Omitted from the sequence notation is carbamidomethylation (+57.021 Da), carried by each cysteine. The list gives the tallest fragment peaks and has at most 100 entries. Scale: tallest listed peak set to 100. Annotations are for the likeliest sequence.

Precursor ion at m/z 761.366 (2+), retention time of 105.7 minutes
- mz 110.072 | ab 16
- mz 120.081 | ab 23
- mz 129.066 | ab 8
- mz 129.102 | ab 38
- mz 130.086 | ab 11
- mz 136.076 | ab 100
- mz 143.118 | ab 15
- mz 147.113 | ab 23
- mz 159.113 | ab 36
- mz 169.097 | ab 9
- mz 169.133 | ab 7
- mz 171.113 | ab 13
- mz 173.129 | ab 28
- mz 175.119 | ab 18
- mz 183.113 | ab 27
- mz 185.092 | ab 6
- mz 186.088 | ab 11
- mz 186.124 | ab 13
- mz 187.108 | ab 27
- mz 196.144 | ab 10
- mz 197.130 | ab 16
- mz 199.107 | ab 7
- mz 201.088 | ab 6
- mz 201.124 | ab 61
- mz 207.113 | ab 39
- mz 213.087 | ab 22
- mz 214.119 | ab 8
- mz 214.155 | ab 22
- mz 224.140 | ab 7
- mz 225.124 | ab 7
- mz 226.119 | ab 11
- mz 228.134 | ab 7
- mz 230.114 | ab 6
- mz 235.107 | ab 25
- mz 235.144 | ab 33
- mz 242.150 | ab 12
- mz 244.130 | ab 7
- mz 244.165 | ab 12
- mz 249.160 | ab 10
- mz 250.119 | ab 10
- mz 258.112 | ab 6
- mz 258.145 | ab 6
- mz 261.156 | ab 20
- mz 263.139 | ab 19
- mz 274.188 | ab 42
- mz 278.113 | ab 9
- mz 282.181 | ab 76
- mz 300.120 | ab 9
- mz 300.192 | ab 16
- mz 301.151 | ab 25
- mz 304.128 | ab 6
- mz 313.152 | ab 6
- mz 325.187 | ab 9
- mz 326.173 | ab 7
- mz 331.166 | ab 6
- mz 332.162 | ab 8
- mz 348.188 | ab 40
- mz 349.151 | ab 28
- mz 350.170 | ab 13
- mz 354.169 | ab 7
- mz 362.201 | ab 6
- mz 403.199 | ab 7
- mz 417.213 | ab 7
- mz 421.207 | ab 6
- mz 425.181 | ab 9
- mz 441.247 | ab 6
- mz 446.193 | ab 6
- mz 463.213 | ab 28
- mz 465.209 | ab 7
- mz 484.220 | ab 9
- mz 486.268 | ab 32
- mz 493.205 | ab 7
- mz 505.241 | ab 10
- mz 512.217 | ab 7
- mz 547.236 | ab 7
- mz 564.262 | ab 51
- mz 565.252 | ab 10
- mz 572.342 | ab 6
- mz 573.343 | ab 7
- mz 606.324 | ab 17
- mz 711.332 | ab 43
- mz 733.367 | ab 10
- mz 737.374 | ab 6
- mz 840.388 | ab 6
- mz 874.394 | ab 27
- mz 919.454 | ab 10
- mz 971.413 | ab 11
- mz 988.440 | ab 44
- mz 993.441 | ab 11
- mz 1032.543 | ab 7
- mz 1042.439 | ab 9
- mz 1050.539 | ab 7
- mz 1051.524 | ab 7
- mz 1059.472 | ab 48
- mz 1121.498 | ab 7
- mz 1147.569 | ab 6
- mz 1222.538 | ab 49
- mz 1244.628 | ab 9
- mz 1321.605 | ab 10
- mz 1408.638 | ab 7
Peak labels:
y1	147.113
y2	261.156
y3	348.188
y4	463.213
y5	564.262
y6	711.332
y7	874.394
y8	988.440
y9	1059.472
y10	1222.538
y11	1321.605
y12	1408.638
b2	201.124
b3	300.192
y1-H2O	129.102
y1-NH3	130.086
y2-NH3	244.130
y4-NH3	446.193
y5-NH3	547.236
y8-NH3	971.413
y9-NH3	1042.439
b2-H2O	183.113
b3-H2O	282.181
a2	173.129
internal SV-CO	159.113
internal SV-H2O	169.097
internal AN	186.088
internal SV	187.108
internal YA-CO	207.113
internal YA	235.107
internal VY-CO	235.144
internal NY-CO	250.119
internal VY	263.139
internal NY	278.113
internal SVY-H2O	332.162
internal YAN	349.151
internal SVY	350.170
internal SVYA	421.207
internal NYF	425.181
internal YANY	512.217
immonium F	120.081
immonium Y	136.076
Proposed sequence: LSVYANYFTDSNK
Certainty: secure
Alternative assignments: none found
Formula: C69H100N16O23; Calculated monoisotopic mass: 1520.7147 Da; Matched intensity: 65%; Neutral mass: 1520.717 Da

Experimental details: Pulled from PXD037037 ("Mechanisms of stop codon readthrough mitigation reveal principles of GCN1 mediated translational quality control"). Species listed for the study: Caenorhabditis elegans and Homo sapiens. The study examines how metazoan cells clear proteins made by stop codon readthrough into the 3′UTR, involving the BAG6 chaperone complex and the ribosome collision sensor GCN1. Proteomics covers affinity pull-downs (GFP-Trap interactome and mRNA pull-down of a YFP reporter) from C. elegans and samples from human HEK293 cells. Proteins were subjected to digestion with trypsin. Acquisition details: instrument Q Exactive HF, fragmentation HCD.